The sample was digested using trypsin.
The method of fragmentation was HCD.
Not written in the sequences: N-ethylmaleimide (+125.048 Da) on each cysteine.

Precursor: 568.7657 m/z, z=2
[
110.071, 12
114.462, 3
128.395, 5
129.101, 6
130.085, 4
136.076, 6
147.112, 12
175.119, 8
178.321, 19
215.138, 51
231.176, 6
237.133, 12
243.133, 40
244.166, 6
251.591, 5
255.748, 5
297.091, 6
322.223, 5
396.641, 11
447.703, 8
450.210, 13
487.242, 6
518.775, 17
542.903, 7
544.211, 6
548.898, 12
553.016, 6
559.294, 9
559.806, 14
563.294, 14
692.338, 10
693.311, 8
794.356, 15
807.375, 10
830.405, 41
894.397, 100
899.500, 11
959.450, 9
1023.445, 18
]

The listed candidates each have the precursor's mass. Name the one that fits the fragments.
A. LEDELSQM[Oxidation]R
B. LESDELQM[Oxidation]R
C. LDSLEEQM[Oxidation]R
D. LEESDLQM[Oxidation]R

The peptide is LESDELQM[Oxidation]R (B).

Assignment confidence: 99%
Annotated peaks: 894.397 y7; 215.138 a2; 243.133 b2; 1023.445 y8; 563.294 y4; 450.210 y3; 807.375 y6; 692.338 y5; 175.119 y1; 447.703 y7^2+